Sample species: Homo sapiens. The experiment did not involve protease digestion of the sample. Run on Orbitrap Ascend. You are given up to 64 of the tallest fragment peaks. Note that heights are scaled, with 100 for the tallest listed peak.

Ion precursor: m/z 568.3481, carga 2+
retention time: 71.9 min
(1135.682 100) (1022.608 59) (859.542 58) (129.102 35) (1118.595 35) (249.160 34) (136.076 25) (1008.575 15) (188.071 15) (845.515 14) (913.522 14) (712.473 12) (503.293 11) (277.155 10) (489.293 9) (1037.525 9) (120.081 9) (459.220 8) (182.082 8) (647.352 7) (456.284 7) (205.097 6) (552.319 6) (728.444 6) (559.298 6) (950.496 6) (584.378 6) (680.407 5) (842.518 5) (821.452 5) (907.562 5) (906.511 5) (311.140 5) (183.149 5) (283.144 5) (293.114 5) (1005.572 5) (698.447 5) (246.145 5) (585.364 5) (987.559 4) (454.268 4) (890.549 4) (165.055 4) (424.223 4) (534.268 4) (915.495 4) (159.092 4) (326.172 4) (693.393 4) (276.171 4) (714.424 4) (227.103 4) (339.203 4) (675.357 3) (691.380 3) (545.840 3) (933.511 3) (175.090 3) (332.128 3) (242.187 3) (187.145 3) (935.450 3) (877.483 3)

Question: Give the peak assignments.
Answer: 246.15 is y2; 456.28 is y4; 584.38 is y5; 712.47 is y6; 859.54 is y7; 1022.61 is y8; 277.16 is b2; 424.22 is b3; 552.32 is b4; 680.41 is b5; 890.55 is b7; 842.52 is y7-NH3; 1005.57 is y8-NH3; 503.29 is y8-NH3 2+; 987.56 is b8-NH3; 249.16 is a2; 1135.68 is precursor; 120.08 is imm. F; 136.08 is imm. Y

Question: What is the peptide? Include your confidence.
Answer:
1. IYFKKPLNI	confident, 99%
Probable second peptide in the scan: VSEQELLRY [z=2] - 182.08 is y1; 693.39 is y5; 821.45 is y6; 950.50 is y7; 1037.53 is y8